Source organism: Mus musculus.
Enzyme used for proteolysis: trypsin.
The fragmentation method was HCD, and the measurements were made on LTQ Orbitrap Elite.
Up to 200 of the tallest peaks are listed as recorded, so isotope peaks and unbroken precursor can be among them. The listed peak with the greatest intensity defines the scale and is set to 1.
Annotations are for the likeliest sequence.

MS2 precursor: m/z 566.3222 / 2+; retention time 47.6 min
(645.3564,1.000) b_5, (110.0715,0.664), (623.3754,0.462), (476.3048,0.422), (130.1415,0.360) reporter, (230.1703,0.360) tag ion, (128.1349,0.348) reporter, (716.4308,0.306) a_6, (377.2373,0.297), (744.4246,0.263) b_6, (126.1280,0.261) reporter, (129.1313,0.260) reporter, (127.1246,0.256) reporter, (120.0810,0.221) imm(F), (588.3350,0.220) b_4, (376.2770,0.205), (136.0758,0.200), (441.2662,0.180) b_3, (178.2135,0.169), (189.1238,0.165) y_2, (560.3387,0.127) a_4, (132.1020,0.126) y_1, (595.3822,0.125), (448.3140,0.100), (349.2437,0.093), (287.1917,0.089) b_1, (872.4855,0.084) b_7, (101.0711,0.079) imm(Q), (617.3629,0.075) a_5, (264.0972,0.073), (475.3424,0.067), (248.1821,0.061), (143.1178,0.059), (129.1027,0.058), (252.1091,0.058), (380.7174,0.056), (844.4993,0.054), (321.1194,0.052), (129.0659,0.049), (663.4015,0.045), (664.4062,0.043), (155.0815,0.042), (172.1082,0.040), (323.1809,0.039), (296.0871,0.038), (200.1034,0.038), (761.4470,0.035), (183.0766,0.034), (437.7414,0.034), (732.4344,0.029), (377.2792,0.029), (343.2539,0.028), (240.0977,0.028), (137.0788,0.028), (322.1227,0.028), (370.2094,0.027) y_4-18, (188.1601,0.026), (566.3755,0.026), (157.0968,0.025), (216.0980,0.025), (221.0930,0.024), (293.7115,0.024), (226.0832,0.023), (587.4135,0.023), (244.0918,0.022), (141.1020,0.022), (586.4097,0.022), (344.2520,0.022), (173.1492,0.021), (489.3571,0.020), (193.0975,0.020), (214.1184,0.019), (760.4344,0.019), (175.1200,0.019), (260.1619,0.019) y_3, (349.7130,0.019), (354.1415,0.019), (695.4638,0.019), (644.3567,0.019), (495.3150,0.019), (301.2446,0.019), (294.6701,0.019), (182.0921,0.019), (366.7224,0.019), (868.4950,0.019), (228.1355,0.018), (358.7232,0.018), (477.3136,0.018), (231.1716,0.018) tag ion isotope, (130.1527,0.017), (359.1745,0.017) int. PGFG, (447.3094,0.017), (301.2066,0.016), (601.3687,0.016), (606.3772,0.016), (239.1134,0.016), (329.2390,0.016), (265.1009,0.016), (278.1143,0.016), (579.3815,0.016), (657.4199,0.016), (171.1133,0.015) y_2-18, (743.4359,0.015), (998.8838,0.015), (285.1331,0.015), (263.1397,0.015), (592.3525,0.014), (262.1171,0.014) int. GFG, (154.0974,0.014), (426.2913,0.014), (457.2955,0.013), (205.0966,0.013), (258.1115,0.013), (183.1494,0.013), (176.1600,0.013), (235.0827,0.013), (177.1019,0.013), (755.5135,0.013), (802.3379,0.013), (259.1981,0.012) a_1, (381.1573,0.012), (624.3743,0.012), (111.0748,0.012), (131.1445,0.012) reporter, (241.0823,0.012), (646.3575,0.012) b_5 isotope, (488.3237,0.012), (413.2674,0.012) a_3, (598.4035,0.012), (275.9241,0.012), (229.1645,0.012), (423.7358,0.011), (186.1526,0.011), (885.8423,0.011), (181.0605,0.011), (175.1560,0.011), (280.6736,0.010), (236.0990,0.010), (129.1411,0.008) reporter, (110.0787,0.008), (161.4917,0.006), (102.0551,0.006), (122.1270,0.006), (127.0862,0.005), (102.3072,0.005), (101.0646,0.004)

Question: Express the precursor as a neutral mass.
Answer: 1130.630 Da, where the mass equals 2 times (m/z − 1.00728).

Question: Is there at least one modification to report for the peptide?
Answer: Yes, the peptide bears a TMT 6/10/11-plex tag on the N-terminus.

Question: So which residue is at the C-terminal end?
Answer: The residue is leucine or isoleucine (L/I).

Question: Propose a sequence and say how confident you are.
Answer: (+229.16)-GPGFGVQAGL
Conf.: high
Also possible: none in contention

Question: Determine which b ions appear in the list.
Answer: b1, b3, b4, b5, b6 and b7.

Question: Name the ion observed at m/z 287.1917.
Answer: That's b_1 at m/z 287.1917, in other words the first residue (G), charge 1+.

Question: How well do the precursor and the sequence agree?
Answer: The error is +1.0 ppm relative to the theoretical m/z of 566.3216.